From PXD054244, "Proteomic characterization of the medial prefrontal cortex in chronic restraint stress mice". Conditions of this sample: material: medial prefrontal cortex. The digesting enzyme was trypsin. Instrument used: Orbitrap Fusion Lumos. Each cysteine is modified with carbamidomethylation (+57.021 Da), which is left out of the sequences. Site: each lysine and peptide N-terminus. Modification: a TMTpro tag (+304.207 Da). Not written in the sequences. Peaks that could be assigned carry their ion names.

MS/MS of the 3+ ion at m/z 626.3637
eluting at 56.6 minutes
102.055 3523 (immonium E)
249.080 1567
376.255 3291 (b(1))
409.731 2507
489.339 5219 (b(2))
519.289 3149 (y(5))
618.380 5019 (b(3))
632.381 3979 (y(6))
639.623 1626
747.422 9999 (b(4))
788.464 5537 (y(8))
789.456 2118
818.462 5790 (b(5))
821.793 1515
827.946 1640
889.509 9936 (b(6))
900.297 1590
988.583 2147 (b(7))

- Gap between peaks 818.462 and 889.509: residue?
  The two peaks differ by 71.047; this matches alanine (A), residue mass 71.037.

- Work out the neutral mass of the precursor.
  It is 1876.069 Da, since (m/z − 1.00728) × 3 gives that value.

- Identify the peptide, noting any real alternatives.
  ALEEAAVTGVLSLSGR
Confidence in the match: 99%